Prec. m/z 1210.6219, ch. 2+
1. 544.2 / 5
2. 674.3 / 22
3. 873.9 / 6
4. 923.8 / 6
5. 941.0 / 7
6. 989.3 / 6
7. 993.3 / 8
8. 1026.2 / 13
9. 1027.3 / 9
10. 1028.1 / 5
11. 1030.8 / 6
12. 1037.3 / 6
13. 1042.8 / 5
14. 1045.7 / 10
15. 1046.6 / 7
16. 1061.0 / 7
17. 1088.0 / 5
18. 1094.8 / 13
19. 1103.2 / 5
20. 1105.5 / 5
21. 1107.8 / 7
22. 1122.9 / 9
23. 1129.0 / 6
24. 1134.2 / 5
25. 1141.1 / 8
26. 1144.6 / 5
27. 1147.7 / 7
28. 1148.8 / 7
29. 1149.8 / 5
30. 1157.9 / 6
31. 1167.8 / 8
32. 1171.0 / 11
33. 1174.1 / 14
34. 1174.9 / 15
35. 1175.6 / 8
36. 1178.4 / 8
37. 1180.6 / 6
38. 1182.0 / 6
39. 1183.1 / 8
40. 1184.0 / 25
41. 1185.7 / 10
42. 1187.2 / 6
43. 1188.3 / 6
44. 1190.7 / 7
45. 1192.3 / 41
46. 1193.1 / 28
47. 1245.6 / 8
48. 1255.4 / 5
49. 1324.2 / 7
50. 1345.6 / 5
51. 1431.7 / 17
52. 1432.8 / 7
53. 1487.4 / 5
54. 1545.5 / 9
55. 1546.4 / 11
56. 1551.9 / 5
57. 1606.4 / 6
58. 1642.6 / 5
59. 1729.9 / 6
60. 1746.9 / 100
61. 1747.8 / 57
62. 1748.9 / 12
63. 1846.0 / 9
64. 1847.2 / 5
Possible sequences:
1) AFEVQVPSMGESITEGTIANVLK, good
Mods: none; Monoisotopic mass: 2419.2305 Da; Intensity explained: 36%; Backbone bonds with an ion: 6 of 22; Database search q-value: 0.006; Protein: dihydrolipoyllysine-residue succinyltransferase (CHLRE_07g343700v5, A8ITS8); Organism: Chlamydomonas reinhardtii; Termini: one end was not made by the enzyme; Order not fixed by the main ion series: A1-E3, V4-Q5, P7-M9, G10-I13, T14-I18, A19-K23
Explained peaks:
544.2  y5
1045.7  y10
1431.7  y14
1746.9  y17
1846.0  y18
1037.3  y20^2
674.3  b6
1729.9  y17-NH3
1046.6  y10 13C
1432.8  y14 13C
1747.8  y17 13C
1847.2  y18 13C

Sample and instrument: The sample comes from Chlamydomonas reinhardtii. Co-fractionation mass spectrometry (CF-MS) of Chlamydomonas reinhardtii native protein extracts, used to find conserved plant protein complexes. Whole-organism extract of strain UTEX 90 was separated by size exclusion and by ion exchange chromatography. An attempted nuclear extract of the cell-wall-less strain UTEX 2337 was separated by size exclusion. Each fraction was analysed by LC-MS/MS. Recorded for this sample: run type: fraction series; strain: UTEX 2337 (cell wall-less); material: whole cells; extract: nuclear extract (CelLytic PN kit); method: size exclusion fractionation (BioSep-SEC-s4000), Orbitrap Fusion; fraction: 14. Protease: trypsin. Fragment m/z values are accurate only to about 0.5.